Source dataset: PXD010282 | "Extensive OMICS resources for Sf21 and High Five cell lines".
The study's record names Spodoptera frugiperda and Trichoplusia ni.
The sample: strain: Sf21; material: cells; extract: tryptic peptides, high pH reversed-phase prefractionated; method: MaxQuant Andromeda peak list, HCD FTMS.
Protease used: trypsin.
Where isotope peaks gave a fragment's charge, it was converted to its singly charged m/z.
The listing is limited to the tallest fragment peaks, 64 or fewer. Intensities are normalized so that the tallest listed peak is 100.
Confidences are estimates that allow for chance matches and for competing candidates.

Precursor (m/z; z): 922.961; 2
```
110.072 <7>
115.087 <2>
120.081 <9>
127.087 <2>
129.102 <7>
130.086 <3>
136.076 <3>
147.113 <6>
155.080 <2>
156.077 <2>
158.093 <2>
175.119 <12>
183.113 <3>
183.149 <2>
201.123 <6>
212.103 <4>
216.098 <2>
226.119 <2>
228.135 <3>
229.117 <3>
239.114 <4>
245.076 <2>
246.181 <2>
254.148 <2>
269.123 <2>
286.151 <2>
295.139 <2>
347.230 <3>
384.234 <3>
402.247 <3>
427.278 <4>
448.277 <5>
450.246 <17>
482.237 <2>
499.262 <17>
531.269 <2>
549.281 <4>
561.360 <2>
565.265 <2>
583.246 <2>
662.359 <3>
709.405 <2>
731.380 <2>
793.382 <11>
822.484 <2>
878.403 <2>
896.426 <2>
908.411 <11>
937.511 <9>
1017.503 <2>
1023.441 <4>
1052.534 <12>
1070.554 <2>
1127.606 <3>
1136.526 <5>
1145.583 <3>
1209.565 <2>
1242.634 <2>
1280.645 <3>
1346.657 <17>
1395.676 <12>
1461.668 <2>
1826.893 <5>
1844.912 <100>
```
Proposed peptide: GGLRDPILDDVEDFQR
Probability: 99%
Modified residues: none | Backbone bonds with an ion: 10 of 15 | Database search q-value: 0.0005 | Observed mass: 1843.907 Da
Fragment matches:
y1	175.12
y3	450.25
y4	565.27
y6	793.38
y7	908.41
y8	1023.44
y9	1136.53
y11	1346.66
y12	1461.67
b3	228.14
b4	384.23
b5	499.26
b7	709.41
b8	822.48
b9	937.51
b10	1052.53
b12	1280.65
b13	1395.68
y1-NH3	158.09
y2-NH3	286.15
b5-NH3	482.24
prec	1844.91
int. LD-CO	201.12
int. LD	229.12
int. ED	245.08
immonium F	120.08